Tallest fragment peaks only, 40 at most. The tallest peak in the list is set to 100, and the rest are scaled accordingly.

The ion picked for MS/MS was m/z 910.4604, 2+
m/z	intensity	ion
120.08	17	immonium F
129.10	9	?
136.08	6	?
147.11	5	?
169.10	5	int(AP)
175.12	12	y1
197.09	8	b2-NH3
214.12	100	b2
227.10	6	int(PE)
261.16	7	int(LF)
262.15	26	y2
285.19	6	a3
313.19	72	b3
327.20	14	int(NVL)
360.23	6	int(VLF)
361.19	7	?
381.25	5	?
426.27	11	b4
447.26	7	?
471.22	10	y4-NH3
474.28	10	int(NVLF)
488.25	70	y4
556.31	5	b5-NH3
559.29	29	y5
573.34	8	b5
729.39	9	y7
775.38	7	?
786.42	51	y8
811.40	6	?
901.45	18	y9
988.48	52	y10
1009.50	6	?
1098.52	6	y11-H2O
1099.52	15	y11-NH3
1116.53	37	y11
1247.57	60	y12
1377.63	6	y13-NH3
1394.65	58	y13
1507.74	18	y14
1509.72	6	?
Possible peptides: {"VNVLFMQSDGGLAPESR": 0.99}
PTMs: none
Share of listed intensity explained: 92%
Bonds covered: 13 of 16
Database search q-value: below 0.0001
Observed mass: 1818.906 Da
Order not shown by the fragments: V1-N2, G11-L12, P14-E15

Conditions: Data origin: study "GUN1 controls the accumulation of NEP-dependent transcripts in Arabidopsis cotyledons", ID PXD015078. This one is from Arabidopsis thaliana. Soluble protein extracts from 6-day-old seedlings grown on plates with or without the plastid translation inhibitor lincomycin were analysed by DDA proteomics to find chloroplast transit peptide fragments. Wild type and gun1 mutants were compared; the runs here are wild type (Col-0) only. Sample conditions: strain: Col-0; genotype: wild type; material: seedlings (cotyledons); treatment: lincomycin; time: 6 days after sowing; extract: soluble protein fraction. The enzyme used for digestion was trypsin. MS/MS acquired on Q Exactive.